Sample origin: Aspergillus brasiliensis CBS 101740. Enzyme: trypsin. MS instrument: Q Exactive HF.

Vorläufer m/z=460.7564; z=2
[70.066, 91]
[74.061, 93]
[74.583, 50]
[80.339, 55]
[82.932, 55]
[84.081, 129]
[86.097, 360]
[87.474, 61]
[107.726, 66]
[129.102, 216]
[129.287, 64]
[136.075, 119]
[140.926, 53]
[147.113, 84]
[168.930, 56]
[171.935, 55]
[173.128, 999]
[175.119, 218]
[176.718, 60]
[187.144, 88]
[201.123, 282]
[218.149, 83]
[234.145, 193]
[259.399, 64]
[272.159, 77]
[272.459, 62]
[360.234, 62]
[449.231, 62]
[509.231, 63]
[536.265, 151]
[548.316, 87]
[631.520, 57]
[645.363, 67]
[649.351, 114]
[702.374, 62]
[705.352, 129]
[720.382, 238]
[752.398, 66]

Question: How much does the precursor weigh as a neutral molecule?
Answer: 919.498 Da [(m/z − 1.00728) × 2].

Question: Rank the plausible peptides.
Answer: TVALSSGASK [near certain]

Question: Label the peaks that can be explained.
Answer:
* 147.113 = y1
* 234.145 = y2
* 449.231 = y5
* 536.265 = y6
* 649.351 = y7
* 720.382 = y8
* 201.123 = b2
* 272.159 = b3
* 129.102 = y1-H2O
* 702.374 = y8-H2O
* 74.061 = a1
* 173.128 = a2
* 84.081 = immonium K-NH3
* 86.097 = immonium L/I

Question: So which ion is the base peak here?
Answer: The ion a2 accounts for m/z 173.128: the first 2 residues (TV), charge 1+, minus CO.

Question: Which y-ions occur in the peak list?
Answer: y1, y2, y5, y6, y7 and y8.

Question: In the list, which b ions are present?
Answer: b2 and b3.

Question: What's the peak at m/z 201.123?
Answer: Peak m/z 201.123 -> b2: the first 2 residues (TV), charge 1+.